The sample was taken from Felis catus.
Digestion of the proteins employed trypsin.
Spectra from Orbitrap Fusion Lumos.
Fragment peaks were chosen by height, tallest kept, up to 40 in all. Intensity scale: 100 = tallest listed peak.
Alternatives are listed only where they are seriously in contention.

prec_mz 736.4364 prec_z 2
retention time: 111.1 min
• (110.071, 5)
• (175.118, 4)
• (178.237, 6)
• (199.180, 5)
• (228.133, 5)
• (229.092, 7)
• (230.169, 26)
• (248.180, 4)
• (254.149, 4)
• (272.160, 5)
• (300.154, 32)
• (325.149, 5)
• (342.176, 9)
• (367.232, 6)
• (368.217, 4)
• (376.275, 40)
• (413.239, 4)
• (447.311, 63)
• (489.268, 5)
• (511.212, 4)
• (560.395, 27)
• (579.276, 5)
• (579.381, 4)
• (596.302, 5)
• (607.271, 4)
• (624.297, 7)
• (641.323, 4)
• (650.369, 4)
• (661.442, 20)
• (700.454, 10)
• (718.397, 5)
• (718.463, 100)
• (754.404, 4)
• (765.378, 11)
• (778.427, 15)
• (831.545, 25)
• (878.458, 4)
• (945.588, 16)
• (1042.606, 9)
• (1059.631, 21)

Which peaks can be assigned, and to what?
376.275 = y1+; 447.311 = y2+; 560.395 = y3+; 661.442 = y4+; 718.463 = y5+; 831.545 = y6+; 945.588 = y7+; 1059.631 = y8+; 300.154 = b3+; 413.239 = b4+; 641.323 = b6+; 754.404 = b7+; 700.454 = y5-H2O+; 1042.606 = y8-NH3+; 624.297 = b6-NH3+; 272.160 = a3+; 228.133 = int(IN); 229.092 = int(NN); 342.176 = int(INN); 230.169 = cleaved tag

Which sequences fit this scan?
{"ADLINNLGTIAK(tmt)": "high, 99%"}

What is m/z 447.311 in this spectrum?
Peak m/z 447.311 -> y2+: the last 2 residues (AK), charge 1+.

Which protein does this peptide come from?
Heat shock protein 90 alpha family class A member 1 (HSP90AA1, A0ABI7XXT9), residues 156 to 167; the same sequence is also encoded elsewhere (other genes: 1).